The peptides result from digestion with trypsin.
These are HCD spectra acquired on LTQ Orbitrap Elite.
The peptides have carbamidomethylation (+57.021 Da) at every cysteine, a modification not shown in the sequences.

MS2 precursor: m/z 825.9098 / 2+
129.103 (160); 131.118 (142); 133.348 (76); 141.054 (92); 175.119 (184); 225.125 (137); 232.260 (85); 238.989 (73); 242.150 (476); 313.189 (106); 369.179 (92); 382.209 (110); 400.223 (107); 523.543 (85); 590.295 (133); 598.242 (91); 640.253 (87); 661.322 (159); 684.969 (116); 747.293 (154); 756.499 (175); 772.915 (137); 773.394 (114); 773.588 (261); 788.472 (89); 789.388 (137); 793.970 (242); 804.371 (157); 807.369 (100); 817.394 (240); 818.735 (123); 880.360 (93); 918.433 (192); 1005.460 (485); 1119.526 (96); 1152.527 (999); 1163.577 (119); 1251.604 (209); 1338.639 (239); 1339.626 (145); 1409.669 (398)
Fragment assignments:
y1 +R: 175.119
y5: 590.295
y6 +A: 661.322
y7 +Q: 789.388
y8 +E: 918.433
y9 +S: 1005.460
y10 +F: 1152.527
y11 +V: 1251.604
y12 +S: 1338.639
y13 +A: 1409.669
b2 +LQ: 242.150
b3 +A: 313.189
b4 +S: 400.223
b2-NH3: 225.125
b4-H2O: 382.209
parent-NH3++: 817.394
Best match: LQASVFSEQASEAQR
Chance of being right: 0.99
PTMs: none
Calculated mass: 1649.8009 Da
Mass error: +2.5 ppm
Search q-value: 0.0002
Order not shown by the fragments: L1-Q2, S11-Q14